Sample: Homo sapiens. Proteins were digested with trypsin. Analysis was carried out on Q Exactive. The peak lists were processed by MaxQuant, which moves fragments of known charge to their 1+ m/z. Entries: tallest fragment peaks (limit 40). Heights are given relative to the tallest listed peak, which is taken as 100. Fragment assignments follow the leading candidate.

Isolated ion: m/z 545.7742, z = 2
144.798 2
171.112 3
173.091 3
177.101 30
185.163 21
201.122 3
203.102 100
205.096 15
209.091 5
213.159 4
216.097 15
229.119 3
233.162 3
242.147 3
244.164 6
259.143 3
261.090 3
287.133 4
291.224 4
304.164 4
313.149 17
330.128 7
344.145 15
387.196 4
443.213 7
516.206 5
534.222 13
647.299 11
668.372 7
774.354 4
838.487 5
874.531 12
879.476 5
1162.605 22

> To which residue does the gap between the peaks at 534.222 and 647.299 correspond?
The peaks are 113.077 apart, matching leucine or isoleucine (L/I) with residue mass 113.084.

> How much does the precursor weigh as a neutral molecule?
It is 1089.534 Da, since (m/z − 1.00728) × 2 gives that value.

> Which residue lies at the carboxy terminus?
That is serine (S).

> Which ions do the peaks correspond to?
y2 203.102
b2 205.096
b3 304.164
b5 534.222
b6 647.299
y3-H2O 313.149
b5-H2O 516.206
a2 177.101
internal DI-CO 201.122
internal DI 229.119
internal IQ 242.147
internal VDD 330.128
internal DDI 344.145
internal VDDI 443.213

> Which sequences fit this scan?
GFVDDIIQPS
ID confidence: firm

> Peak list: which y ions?
y2.

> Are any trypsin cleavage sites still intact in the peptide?
No site was missed.

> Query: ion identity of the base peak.
Assignment for m/z 203.102: y2, i.e. the last 2 residues (PS), charge 1+.

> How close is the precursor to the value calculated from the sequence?
The theoretical m/z is 545.7744, which gives an error of -0.4 ppm.